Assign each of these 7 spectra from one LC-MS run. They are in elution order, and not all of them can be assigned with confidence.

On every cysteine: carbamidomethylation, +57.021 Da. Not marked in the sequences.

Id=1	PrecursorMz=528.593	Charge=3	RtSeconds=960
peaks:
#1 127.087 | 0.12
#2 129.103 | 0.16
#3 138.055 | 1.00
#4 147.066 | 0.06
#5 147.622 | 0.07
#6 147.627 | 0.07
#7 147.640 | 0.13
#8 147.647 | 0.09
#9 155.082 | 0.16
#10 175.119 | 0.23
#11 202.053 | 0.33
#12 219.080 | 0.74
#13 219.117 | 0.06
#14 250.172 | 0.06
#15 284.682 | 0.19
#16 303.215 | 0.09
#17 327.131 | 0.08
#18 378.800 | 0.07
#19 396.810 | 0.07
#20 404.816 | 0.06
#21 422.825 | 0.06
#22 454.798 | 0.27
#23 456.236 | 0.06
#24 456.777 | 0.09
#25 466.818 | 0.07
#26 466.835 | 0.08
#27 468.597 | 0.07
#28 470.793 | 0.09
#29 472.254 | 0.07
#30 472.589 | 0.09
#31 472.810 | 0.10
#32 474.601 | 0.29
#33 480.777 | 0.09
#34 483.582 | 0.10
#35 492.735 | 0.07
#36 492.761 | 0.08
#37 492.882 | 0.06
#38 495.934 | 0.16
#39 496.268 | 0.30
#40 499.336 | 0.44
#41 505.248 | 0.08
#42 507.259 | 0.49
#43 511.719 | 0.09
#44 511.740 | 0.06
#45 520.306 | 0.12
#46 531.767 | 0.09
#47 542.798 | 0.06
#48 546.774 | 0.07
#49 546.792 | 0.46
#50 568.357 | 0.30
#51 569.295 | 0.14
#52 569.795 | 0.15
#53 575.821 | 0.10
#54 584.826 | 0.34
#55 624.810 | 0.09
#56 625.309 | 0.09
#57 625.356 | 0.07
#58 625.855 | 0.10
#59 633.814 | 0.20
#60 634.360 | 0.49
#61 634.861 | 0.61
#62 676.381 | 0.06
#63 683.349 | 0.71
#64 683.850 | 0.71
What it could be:
  AM[Oxidation]VESQQKS[Phospho]PVKR | 0.99
From protein: Dystonin (Dst, Q91ZU6)
Position in protein: 1373-1385
Assignments: {"b(2)-CH4SO": 155.082, "y(1)": 175.119, "b(2)": 219.080, "y(4)++": 250.172, "y(5)-H3PO4++": 284.682, "y(2)": 303.215, "int(SQQK)": 472.254, "p-H3PO4+++": 495.934, "y(4)": 499.336, "p-CH4SO+++": 507.259, "y(9)-H3PO4++": 520.306, "y(5)-H3PO4": 568.357, "y(9)++": 569.295, "y(9)++ isotope": 569.795, "y(10)-H3PO4++": 584.826, "y(10)-H2O++": 624.810, "y(10)-H2O++ isotope": 625.309, "y(10)++": 633.814, "y(11)-H3PO4++": 634.360, "y(11)-H3PO4++ isotope": 634.861, "y(11)++": 683.349, "y(11)++ isotope": 683.850}

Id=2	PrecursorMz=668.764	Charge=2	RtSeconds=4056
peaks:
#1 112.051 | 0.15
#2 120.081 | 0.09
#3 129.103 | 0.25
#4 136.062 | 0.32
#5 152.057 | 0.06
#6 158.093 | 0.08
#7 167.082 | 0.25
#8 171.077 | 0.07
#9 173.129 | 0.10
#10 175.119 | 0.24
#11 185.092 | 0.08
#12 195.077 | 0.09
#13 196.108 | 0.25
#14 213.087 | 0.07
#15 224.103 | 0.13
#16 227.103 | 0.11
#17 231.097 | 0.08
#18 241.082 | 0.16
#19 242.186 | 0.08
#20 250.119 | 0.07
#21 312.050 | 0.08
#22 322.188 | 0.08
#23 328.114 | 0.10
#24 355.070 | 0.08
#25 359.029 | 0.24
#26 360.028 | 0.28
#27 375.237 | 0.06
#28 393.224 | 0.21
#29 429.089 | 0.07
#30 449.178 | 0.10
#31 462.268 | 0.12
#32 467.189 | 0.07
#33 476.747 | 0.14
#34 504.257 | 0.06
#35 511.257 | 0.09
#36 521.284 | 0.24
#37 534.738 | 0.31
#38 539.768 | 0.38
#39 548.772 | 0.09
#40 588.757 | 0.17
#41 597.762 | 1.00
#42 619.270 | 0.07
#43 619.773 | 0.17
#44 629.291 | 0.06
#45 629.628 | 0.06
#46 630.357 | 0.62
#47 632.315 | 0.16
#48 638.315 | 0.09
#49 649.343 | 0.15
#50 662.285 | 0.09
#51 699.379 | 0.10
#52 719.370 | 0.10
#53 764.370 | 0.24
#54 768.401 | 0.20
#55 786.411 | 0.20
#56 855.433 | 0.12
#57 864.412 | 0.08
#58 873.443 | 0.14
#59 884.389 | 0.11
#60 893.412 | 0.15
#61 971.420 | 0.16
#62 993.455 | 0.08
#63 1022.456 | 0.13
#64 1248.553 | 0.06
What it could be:
  TS[Phospho]PSSS[Phospho]PASLSR | 0.85
  T[Phospho]SPSSS[Phospho]PASLSR | 0.10
Too few site-determining ions to place the modification firmly.
From protein: Choline-phosphate cytidylyltransferase A (Pcyt1a, P49586)
Position in protein: 342-353
Assignments, taking the likeliest candidate: {"y(1)-NH3": 158.093, "b(2)-H3PO4": 171.077, "y(1)": 175.119, "y(3)": 375.237, "y(4)": 462.268, "y(10)++": 534.738, "p-H3PO4++": 619.773, "y(6)": 630.357, "y(7)-H3PO4": 699.379, "y(8)-H3PO4": 786.411, "y(9)-H3PO4": 873.443, "y(8)": 884.389, "y(9)": 971.420}

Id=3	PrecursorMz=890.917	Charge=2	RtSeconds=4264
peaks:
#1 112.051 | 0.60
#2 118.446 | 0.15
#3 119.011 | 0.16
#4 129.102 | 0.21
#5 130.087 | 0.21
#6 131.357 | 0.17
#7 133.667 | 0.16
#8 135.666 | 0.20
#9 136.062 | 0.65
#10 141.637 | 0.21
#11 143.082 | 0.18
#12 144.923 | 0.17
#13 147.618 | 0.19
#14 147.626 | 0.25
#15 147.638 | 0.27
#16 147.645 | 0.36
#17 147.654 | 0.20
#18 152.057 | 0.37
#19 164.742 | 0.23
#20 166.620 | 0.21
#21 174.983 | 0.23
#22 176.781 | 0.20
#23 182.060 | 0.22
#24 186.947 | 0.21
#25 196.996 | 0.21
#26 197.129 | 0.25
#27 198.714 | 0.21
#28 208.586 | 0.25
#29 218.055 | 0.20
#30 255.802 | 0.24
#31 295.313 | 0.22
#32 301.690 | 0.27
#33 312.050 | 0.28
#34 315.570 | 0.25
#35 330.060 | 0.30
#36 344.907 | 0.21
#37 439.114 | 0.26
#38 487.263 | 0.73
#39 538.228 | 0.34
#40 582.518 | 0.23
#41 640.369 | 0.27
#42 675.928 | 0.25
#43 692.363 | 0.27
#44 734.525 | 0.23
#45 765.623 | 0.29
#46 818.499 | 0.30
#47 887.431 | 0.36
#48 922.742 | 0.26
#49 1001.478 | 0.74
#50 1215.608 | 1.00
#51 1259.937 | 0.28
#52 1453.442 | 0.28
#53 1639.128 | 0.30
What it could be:
  T[Phospho]PSTVTLNNNTAPTNR | 0.75
  TPS[Phospho]TVTLNNNTAPTNR | 0.10
Too few site-determining ions to place the modification firmly.
Assignments, taking the likeliest candidate: {"y(4)": 487.263, "y(8)": 887.431, "y(9)": 1001.478, "y(11)": 1215.608}

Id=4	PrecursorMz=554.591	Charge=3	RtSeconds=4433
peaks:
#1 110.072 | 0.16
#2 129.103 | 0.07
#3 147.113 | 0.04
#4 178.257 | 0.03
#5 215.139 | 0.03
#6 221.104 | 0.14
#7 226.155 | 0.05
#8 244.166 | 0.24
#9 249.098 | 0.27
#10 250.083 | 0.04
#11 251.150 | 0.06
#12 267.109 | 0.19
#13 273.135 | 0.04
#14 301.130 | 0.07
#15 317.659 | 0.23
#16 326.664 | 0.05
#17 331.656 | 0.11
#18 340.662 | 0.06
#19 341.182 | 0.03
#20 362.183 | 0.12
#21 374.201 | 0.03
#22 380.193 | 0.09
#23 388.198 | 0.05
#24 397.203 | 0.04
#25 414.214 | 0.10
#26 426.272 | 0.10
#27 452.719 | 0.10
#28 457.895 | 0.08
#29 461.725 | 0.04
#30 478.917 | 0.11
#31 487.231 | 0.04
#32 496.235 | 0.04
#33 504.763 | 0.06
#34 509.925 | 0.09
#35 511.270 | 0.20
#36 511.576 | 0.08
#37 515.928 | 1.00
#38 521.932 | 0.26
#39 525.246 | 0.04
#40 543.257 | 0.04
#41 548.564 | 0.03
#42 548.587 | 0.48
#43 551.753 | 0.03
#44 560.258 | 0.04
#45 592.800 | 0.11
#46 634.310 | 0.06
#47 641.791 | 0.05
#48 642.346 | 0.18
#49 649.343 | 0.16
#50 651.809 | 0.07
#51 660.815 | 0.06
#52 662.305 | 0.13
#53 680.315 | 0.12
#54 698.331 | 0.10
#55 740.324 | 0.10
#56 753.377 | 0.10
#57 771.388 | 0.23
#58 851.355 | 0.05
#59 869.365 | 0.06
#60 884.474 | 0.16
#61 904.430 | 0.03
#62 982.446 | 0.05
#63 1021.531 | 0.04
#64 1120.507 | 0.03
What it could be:
  EHLYHLESELS[Phospho]PK | 0.95
  EHLYHLES[Phospho]ELSPK | 0.05
Too few site-determining ions to place the modification firmly.
From protein: MYG1 exonuclease (Myg1, Q9JK81)
Position in protein: 273-285
Assignments, taking the likeliest candidate: {"imm. H": 110.072, "y(1)-H2O": 129.103, "y(1)": 147.113, "y(2)-H2O": 226.155, "y(2)": 244.166, "b(2)-H2O": 249.098, "int(HL)": 251.150, "b(2)": 267.109, "int(YH-CO)": 273.135, "int(YH)": 301.130, "b(5)-H2O++": 331.656, "b(5)++": 340.662, "b(3)-H2O": 362.183, "b(3)": 380.193, "b(6)-H2O++": 388.198, "b(6)++": 397.203, "int(HLY)": 414.214, "y(4)-H3PO4": 426.272, "b(7)-H2O++": 452.719, "b(7)++": 461.725, "b(8)-H2O++": 496.235, "y(9)-H3PO4++": 511.270, "y(12)+++": 511.576, "p-H3PO4+++": 521.932, "b(4)-H2O": 525.246, "b(4)": 543.257, "p-H2O+++": 548.587, "y(9)++": 560.258, "y(10)-H3PO4++": 592.800, "y(10)++": 641.791, "y(6)-H3PO4": 642.346, "y(11)-H3PO4++": 649.343, "b(11)-H3PO4++": 660.815, "b(5)-H2O": 662.305, "b(5)": 680.315, "y(11)++": 698.331, "y(6)": 740.324, "y(7)-H3PO4": 771.388, "y(7)-H2O": 851.355, "y(7)": 869.365, "y(8)-H3PO4": 884.474, "b(7)-H2O": 904.430, "y(8)": 982.446, "y(9)-H3PO4": 1021.531, "b(9)-H2O": 1120.507}

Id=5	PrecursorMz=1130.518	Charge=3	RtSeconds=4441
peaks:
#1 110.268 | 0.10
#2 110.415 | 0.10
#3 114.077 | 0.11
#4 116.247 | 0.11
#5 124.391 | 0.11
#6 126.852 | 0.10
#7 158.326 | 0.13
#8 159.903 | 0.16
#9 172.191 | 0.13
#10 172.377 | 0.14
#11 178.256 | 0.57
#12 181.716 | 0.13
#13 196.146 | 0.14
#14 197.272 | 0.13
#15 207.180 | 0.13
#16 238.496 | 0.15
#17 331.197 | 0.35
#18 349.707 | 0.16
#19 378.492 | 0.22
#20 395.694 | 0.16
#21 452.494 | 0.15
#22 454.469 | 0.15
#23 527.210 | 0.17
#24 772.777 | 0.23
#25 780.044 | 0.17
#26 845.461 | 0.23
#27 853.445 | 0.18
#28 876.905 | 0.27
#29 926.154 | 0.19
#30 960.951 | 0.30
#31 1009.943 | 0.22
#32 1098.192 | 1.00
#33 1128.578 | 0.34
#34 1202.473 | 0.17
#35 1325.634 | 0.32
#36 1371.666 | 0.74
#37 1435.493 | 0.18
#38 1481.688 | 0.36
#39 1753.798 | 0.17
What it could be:
  ASAPRPPPAPADGADPAPVEESEARPDGEGS[Phospho]PSK | 0.50
  ASAPRPPPAPADGADPAPVEES[Phospho]EARPDGEGSPSK | 0.05
Too few site-determining ions to place the modification firmly.
Assignments, taking the likeliest candidate: {"y(3)": 331.197, "int(PADGAD)": 527.210, "b(9)": 845.461, "y(17)-H3PO4++": 876.905, "y(19)-H3PO4++": 960.951, "y(19)++": 1009.943, "b(12)": 1128.578, "b(15)": 1371.666}

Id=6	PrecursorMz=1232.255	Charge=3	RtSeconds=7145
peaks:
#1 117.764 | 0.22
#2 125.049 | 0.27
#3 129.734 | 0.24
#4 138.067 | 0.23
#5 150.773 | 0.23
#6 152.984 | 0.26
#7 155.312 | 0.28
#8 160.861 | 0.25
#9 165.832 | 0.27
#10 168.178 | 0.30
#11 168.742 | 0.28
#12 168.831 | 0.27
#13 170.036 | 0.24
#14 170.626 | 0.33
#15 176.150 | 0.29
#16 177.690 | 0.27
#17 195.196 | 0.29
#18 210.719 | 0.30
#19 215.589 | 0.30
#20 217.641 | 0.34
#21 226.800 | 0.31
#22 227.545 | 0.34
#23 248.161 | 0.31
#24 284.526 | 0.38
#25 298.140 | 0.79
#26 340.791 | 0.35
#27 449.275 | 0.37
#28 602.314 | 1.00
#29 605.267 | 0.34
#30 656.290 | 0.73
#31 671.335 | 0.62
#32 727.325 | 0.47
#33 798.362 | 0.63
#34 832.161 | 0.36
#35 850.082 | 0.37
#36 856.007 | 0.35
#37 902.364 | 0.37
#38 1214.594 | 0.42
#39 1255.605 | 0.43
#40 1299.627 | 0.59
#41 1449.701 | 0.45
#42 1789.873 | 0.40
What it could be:
  APEASEAAATQASPTTQLSETQVLATENKS[Phospho]PAADTK | 0.90
From protein: Melanoma-associated antigen D1 (Maged2, Q9ER67)
Position in protein: 72-107
Assignments: {"y(2)": 248.161, "b(3)": 298.140, "y(6)": 602.314, "b(7)": 656.290, "y(7)-H3PO4": 671.335, "b(8)": 727.325, "b(9)": 798.362, "y(12)-H3PO4": 1214.594, "y(23)++": 1255.605}

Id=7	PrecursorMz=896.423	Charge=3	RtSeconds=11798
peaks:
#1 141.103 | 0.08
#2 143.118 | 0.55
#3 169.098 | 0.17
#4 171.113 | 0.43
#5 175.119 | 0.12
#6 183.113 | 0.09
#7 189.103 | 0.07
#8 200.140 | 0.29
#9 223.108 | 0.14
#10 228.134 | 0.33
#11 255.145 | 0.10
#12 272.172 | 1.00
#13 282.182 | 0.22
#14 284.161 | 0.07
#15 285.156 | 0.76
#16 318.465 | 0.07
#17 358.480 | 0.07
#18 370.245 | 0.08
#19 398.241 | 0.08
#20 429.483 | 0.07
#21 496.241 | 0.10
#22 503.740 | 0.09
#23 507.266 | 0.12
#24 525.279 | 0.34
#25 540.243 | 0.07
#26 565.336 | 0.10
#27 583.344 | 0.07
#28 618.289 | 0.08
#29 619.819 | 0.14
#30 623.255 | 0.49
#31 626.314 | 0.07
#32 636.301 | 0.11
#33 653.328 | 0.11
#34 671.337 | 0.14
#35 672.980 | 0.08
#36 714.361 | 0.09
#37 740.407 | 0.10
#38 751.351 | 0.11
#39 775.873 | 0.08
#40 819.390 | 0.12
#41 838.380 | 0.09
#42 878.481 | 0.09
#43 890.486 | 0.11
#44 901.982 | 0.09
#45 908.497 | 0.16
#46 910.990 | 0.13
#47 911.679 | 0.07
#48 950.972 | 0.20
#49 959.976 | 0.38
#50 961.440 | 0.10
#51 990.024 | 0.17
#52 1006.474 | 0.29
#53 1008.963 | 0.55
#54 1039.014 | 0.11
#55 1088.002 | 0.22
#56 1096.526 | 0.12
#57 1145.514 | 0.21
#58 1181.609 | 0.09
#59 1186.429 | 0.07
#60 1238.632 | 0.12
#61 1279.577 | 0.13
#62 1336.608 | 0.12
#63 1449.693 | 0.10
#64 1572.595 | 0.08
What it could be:
  GLNLDGTPALSTLGGFS[Phospho]PASKPSS[Phospho]PR | 0.90
  GLNLDGTPALSTLGGFS[Phospho]PASKPS[Phospho]SPR | 0.05
Too few site-determining ions to place the modification firmly.
From protein: Cyclin-L1 (Ccnl1, Q52KE7)
Position in protein: 325-350
Assignments, taking the likeliest candidate: {"int(PA-CO)": 141.103, "a(2)": 143.118, "int(PA)": 169.098, "b(2)": 171.113, "y(1)": 175.119, "int(LN-CO)": 200.140, "int(LN)": 228.134, "y(2)-NH3": 255.145, "y(2)": 272.172, "int(PAL)": 282.182, "b(3)": 285.156, "a(4)": 370.245, "b(4)": 398.241, "b(5)-NH3": 496.241, "y(9)++": 503.740, "y(5)-H3PO4": 525.279, "int(PALSTL)": 583.344, "y(5)": 623.255, "b(7)-H2O": 653.328, "b(7)": 671.337, "y(7)-H3PO4": 740.407, "y(6)": 751.351, "y(15)-H3PO4++": 775.873, "y(16)-H3PO4++": 819.390, "y(7)": 838.380, "y(9)-H3PO4": 908.497, "y(19)-H3PO4++": 959.976, "y(9)": 1006.474, "y(19)++": 1008.963, "y(21)-H3PO4++": 1039.014, "y(21)++": 1088.002, "y(22)-H3PO4++": 1096.526, "y(22)++": 1145.514, "y(12)-H3PO4": 1279.577, "y(13)-H3PO4": 1336.608, "y(14)-H3PO4": 1449.693}

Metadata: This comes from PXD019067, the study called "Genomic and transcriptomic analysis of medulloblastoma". The sample originates from Mus musculus. The study asks how loss of the nuclear-envelope phosphatase CTDNEP1 drives MYC-amplified medulloblastoma. Label-free phosphoproteomics compared primary cerebellar neural progenitor cells from Ctdnep1 conditional knockout mice with control mice to find candidate CTDNEP1 substrates. The sample: material: cerebellar neural progenitor cells (primary culture); extract: phosphopeptides. The peptides come from proteins digested with trypsin. Source instrument: LTQ Orbitrap Elite.